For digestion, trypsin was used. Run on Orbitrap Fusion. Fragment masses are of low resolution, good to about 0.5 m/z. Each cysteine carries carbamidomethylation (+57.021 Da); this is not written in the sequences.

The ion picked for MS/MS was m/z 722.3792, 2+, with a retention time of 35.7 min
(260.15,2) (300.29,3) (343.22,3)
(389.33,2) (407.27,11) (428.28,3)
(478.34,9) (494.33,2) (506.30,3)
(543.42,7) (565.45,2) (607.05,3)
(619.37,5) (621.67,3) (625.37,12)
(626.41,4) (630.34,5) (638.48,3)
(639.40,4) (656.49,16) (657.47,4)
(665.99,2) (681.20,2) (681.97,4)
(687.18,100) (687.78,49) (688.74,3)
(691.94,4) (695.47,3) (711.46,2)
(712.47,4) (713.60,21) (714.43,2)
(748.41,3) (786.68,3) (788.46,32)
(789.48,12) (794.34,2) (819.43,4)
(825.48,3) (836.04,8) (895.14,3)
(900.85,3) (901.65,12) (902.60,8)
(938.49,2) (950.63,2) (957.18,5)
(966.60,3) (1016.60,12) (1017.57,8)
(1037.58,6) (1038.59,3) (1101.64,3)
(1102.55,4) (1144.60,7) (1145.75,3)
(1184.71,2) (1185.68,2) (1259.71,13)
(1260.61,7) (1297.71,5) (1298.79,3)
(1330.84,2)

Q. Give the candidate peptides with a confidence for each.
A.
#1 LADQDIYFAFIK - 0.99

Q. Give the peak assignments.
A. 788.46 = y6; 713.60 = precursor-H2O++; 656.49 = b6; 1259.71 = y10; 1016.60 = y8; 789.48 = y6 iso1; 625.37 = y5; 901.65 = y7; 407.27 = y3; 478.34 = y4; 1017.57 = y8 iso1; 902.60 = y7 iso1; 1144.60 = y9; 543.42 = b5; 1260.61 = y10 iso1; 1037.58 = b9; 630.34 = y10++; 1297.71 = b11; 657.47 = b6 iso1; 819.43 = b7; 639.40 = b6-NH3; 626.41 = y5 iso1; 428.28 = b4; 1038.59 = b9 iso1; 1145.75 = y9 iso1; 966.60 = b8; 300.29 = b3; 1298.79 = b11 iso1; 1184.71 = b10; 389.33 = y3-H2O; 938.49 = a8; 1185.68 = b10 iso1; 260.15 = y2; 665.99 = y11++; 1330.84 = y11